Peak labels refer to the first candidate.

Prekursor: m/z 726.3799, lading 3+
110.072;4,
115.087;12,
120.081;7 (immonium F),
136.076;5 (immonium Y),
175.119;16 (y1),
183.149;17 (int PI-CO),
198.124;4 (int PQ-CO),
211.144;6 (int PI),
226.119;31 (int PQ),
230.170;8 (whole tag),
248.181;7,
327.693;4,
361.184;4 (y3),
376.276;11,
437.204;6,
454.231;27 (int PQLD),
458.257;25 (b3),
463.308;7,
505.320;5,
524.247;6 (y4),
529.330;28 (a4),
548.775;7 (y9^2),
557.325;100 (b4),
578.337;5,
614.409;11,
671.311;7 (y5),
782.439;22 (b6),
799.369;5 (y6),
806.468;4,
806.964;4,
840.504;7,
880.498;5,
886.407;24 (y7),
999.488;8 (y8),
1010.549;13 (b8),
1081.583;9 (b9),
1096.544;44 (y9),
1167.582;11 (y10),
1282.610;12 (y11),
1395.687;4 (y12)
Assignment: (tmt)-GGNVPQLDAPISQFYADR (confident)
PTMs: a TMT 6/10/11-plex tag on the N-terminus; Theoretical neutral mass: 2176.1116 Da; Share of listed intensity explained: 83%; Backbone bonds with an ion: 13 of 17; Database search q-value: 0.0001; Protein: Calcium dependent secretion activator (Cadps, A0A8I6B2G7); Location: 640-657; Taxon: Rattus norvegicus; Neutral mass: 2176.118 Da

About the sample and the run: The biological source of the sample is Rattus norvegicus. The sample: material: adenohypophysis; multiplexed conditions: negative control and GnRH (gonadorelin) treated. The peptides come from proteins digested with trypsin. Run on Q Exactive HF, fragmented with HCD.